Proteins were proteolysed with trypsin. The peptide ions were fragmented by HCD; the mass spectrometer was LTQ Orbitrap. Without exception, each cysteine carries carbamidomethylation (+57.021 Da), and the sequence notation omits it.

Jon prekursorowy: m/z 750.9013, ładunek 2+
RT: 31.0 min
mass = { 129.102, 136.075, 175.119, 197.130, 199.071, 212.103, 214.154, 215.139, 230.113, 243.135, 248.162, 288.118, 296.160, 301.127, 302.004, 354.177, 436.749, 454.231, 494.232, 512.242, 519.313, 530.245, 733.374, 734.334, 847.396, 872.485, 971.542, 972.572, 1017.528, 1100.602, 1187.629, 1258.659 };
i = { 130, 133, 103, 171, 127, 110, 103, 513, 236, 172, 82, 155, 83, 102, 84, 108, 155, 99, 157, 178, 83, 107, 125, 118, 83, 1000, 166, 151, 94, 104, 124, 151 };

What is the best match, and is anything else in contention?
- EIASEVPQQSAITK | confident, 99%

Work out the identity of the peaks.
mz,ion
248.162,y2 +TK
519.313,y5 +SAI
872.485,y8 +PQQ
436.749,y8^2
971.542,y9 +V
1100.602,y10 +E
1187.629,y11 +S
1258.659,y12 +A
243.135,b2 +EI
530.245,b5 +ASE
129.102,y1-18
296.160,b3-18
512.242,b5-18
215.139,a2
197.130,int(VP)
288.118,int(ASE)
354.177,int(PQQ)
454.231,int(EVPQ)

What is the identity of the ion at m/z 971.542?
The peak at m/z 971.542 belongs to y9, i.e. the last 9 residues (VPQQSAITK), charge 1+.

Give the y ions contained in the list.
y2, y5, y8, y9, y10, y11 and y12.